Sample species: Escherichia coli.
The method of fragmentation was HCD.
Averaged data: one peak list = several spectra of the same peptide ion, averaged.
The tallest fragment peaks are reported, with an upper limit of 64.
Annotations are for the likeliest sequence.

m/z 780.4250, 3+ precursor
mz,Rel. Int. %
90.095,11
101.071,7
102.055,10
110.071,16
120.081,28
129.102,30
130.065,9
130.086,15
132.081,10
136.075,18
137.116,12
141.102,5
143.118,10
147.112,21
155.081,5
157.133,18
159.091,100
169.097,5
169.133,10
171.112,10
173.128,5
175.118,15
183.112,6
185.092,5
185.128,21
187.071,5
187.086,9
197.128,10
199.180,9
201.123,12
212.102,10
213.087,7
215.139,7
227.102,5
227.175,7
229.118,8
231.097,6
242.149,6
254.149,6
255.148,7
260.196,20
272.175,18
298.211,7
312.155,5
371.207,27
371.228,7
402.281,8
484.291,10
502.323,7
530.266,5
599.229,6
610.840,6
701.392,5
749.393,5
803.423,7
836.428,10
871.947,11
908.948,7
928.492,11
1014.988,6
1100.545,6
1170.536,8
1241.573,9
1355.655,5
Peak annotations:
102.055: imm. E
129.102: y1-H2O
130.086: y1-NH3
147.112: y1
157.133: a2
159.091: imm. W
185.128: b2
242.149: LAG internal
260.196: y2
298.211: LLA internal
371.207: b3
371.228: y3-H2O
484.291: b4
502.323: y4
599.229: PEAGED internal
836.428: y16(2+)
871.947: y17(2+)
928.492: y18(2+)
1100.545: y10
Peptide: ALWLLAGSASRLPEAGEDLELK
Estimated confidence: 90%
PTMs: none; Chemical formula: C105H171N27O33; Monoisotopic mass: 2338.2533 Da; Intensity explained: 47%; From protein: tRNA-modifying protein YgfZ (ygfZ, P0ADE8); Residues: 247-268; Species: Escherichia coli; Order not shown by the fragments: A1-L2, G7-L12, P13-D18, L19-E20